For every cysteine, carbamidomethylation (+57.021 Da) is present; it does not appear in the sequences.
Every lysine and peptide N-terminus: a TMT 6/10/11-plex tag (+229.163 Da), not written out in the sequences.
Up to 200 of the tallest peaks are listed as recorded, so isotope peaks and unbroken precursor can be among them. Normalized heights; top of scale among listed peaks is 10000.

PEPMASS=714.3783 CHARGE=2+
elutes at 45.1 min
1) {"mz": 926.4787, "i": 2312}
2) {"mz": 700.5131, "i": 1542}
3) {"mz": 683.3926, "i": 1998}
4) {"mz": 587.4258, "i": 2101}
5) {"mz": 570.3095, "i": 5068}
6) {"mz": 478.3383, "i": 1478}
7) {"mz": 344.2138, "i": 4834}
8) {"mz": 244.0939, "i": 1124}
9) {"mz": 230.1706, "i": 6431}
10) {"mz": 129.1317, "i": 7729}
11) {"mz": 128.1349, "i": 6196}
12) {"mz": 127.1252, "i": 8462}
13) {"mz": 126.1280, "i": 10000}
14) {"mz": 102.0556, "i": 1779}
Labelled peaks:
mz,ion
344.2138,b1 +N
570.3095,b3 +PE
683.3926,b4 +I
926.4787,b6 +QD
244.0939,int QD
102.0556,immonium E
230.1706,intact tag
126.1280,reporter
127.1252,reporter
128.1349,reporter
129.1317,reporter
Ranked matches:
1. NPEIQDEQLL, highly likely
Modifications: only the fixed ones
Chemical formula: C59[13C]4H103N14[15N]O22
Precursor error: -6.0 ppm
Backbone bonds with an ion: 4 of 9
Organism: Danio rerio
Order not shown by the fragments: P2-E3, Q5-D6, E7-L10

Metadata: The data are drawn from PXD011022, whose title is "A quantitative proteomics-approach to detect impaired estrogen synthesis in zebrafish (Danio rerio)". Sample: Danio rerio. Sample conditions: material: liver; time: 21 days exposure. enzyme=trypsin. The spectra were recorded on Q Exactive.